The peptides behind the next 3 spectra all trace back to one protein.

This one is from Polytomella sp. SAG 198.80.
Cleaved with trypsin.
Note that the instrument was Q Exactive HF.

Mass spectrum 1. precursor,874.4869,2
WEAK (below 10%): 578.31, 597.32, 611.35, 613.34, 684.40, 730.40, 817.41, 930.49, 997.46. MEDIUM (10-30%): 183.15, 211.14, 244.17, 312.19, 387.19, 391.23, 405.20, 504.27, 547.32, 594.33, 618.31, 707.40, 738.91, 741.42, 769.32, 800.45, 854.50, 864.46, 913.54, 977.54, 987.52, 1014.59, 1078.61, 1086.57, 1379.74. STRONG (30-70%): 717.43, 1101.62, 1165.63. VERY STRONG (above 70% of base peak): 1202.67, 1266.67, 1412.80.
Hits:
1. TGIPLTSTLM(+15.99)GIGVFPK - 99%
Interpreted peaks:
244.17  y2
391.23  y3
547.32  y5
717.43  y7
864.46  y8
977.54  y9
1078.61  y10
1165.63  y11
1266.67  y12
738.91  y14²⁺
913.54  y9-CH4SO
1014.59  y10-CH4SO
1101.62  y11-CH4SO
1202.67  y12-CH4SO
730.40  y14-NH3²⁺
183.15  internal-IP-CO
211.14  internal-IP
312.19  internal-PLT

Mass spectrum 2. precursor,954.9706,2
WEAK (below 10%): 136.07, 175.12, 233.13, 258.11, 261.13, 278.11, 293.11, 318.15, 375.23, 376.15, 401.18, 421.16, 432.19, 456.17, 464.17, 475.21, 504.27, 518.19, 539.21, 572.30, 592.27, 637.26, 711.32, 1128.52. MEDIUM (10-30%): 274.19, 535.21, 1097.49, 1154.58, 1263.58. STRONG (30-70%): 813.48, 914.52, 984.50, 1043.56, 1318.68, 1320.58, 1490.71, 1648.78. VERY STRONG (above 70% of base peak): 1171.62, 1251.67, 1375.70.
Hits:
1. M(+15.99)IGTDGFQETPIVEVTR - 99%
Interpreted peaks:
175.12  y1
375.23  y3
504.27  y4
813.48  y7
914.52  y8
1043.56  y9
1171.62  y10
1318.68  y11
1375.70  y12
1648.78  y15
261.13  b2
318.15  b3
1154.58  y10-NH3
401.18  b4-H2O
233.13  a2
258.11  internal-QE

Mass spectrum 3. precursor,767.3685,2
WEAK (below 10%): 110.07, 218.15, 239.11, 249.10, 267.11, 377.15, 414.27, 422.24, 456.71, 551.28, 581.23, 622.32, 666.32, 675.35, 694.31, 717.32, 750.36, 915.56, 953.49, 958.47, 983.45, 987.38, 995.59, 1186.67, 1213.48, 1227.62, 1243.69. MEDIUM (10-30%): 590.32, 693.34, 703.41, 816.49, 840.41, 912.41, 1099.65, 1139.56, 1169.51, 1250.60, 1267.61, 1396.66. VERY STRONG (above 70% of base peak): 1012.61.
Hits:
1. HEQGEIFAAEGFAK - 99%
Interpreted peaks:
218.15  y2
422.24  y4
551.28  y5
622.32  y6
693.34  y7
840.41  y8
953.49  y9
1139.56  y11
1267.61  y12
1396.66  y13
267.11  b2
581.23  b5
694.31  b6
912.41  b8
456.71  b8²⁺
983.45  b9
1169.51  b11
675.35  y7-H2O
1250.60  y12-NH3
249.10  b2-H2O
377.15  b3-H2O
239.11  a2
666.32  a6
110.07  H immonium

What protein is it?
Acetolactate synthase (PPAR00522_LOCUS22260, A0A7S0YXN6, Polytomella parva).

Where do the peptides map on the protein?
HEQGEIFAAEGFAK (133-146), MIGTDGFQETPIVEVTR (190-206), TGIPLTSTLMGIGVFPK (314-330).

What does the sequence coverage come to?
48 of 672 residues (7%).